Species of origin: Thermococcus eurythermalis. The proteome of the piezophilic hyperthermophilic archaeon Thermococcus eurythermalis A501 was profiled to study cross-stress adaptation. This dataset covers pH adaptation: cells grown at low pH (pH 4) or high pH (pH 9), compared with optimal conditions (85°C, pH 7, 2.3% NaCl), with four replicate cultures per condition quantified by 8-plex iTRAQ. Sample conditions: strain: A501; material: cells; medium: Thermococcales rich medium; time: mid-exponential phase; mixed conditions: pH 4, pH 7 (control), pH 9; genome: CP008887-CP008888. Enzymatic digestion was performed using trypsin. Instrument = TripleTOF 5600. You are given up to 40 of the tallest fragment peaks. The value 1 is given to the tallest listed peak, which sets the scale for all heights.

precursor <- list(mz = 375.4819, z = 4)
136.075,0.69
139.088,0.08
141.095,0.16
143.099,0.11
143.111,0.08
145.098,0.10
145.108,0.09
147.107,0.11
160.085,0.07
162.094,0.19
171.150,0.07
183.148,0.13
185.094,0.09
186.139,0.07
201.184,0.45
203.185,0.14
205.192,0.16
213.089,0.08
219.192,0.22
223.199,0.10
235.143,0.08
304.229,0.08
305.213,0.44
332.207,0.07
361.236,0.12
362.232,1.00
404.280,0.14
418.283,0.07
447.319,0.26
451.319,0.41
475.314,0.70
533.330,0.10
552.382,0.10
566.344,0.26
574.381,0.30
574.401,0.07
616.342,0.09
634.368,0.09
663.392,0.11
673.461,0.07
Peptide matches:
1. (+304.21)-GIVVYPDK(+304.21), 99%
Elemental formula: C56[13C]14H115N15[15N]2O18 | Error: -2.1 ppm | Share of listed intensity explained: 58% | From protein: UPF0273 protein TEU_03070 (TEU_03070, A0A097QSG2) | Position in protein: 230-237 | Order not fixed by the main ion series: none
What each peak is: 136.075 imm(Y) | 185.094 internal-PD-CO | 213.089 internal-PD | 305.213 whole tag | 332.207 y3(2+) | 362.232 b1 | 447.319 a2 | 451.319 y1 | 475.314 b2 | 566.344 y2 | 574.381 b3 | 663.392 y3 | 673.461 b4